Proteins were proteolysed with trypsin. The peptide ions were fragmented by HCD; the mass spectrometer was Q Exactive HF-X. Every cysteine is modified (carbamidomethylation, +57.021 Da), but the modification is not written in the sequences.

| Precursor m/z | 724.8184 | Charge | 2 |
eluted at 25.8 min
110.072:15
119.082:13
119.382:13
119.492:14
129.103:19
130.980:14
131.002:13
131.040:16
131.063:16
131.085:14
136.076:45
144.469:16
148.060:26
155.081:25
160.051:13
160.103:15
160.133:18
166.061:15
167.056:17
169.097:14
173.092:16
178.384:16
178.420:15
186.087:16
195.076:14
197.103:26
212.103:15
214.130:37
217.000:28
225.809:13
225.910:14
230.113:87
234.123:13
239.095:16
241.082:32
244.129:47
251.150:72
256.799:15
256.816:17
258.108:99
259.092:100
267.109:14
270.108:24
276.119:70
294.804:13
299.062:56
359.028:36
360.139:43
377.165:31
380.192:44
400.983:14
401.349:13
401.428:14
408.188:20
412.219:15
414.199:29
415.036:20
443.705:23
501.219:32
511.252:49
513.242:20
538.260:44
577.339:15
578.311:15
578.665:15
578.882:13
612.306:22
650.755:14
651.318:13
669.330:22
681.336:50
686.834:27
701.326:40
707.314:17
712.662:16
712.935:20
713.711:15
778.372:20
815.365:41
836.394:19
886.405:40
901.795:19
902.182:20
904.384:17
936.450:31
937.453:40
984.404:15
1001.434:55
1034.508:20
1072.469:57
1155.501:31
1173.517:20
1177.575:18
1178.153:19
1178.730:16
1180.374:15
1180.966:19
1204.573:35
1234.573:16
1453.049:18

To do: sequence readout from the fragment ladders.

For the precursor at m/z 724.8184 in charge state 2+, the neutral mass is 1447.622 Da.

For the y series, read from the C-terminus and start from water plus a proton (19.018):
y1 148.060: +129.042 = E
y2 276.119: +128.059 = Q
y3 377.165: +101.046 = T
From the end of the y ladder to the whole peptide (MH+): 1071.46 = residues left unassigned

The b-ion series, read from the N-terminus, with a start of 1.007 (one proton):
b2 251.150: +250.143 = possibly H + L/I
b3 380.192: +129.042 = E
b5 538.260: +158.068 = possibly A + S, or G + T
b6 701.326: +163.066 = Y
b7 815.365: +114.039 = N
b8 886.405: +71.040 = A
b9 1001.434: +115.029 = D
b10 1072.469: +71.035 = A
b11 1173.517: +101.048 = T
Remainder from the last b ion to MH+ minus water: 257.10 = possibly A + W, or C(+57.02) + P, or E + Q

Putting the steps together: {250.143}E{158.068}YNADATQE. This is not a full sequence.

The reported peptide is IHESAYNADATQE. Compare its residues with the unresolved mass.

The gap of 250.143 is IH, calculated 250.143.
The gap of 158.068 is SA, calculated 158.069.
Calculated mass 1447.622 Da; observed 1447.622 Da.

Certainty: 99%
Peak identities: 110.072: immonium H; 136.076: immonium Y; 148.060: y1; 251.150: b2; 258.108: y2-H2O; 259.092: y2-NH3; 276.119: y2; 360.139: y3-NH3; 377.165: y3; 380.192: b3; 408.188: b7^2; 443.705: b8^2; 501.219: b9^2; 538.260: b5; 701.326: b6; 815.365: b7; 886.405: b8; 984.404: b9-NH3; 1001.434: b9; 1072.469: b10; 1155.501: b11-H2O; 1173.517: b11